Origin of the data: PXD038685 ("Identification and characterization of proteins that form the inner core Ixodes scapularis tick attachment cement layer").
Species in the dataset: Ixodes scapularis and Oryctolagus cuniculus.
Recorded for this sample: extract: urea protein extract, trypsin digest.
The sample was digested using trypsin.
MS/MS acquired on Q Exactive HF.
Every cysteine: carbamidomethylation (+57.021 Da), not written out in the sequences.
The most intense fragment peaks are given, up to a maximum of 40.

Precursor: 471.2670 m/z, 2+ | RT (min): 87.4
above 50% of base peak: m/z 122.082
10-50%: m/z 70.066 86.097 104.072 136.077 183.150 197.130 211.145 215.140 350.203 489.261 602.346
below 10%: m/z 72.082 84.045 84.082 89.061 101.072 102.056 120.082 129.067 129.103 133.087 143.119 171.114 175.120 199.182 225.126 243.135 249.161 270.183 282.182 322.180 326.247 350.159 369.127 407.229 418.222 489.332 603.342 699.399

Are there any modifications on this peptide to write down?
Negative.

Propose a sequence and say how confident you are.
#1 EIPLAGWR (99%)

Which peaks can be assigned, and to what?
y1 175.120 | y3 418.222 | y4 489.261 | y5 602.346 | y6 699.399 | y6++ 350.203 | b2 243.135 | b2-H2O 225.126 | b3-H2O 322.180 | a1 102.056 | a2 215.140 | int(AG-CO) 101.072 | int(AG) 129.067 | int(IP-CO) 183.150 | int(IP) 211.145 | int(PLA) 282.182 | Imm-P 70.066 | Imm-E-H2O 84.045 | Imm-L/I 86.097

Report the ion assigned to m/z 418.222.
The peak at m/z 418.222 comes from y3, that is, the last 3 residues (GWR), charge 1+.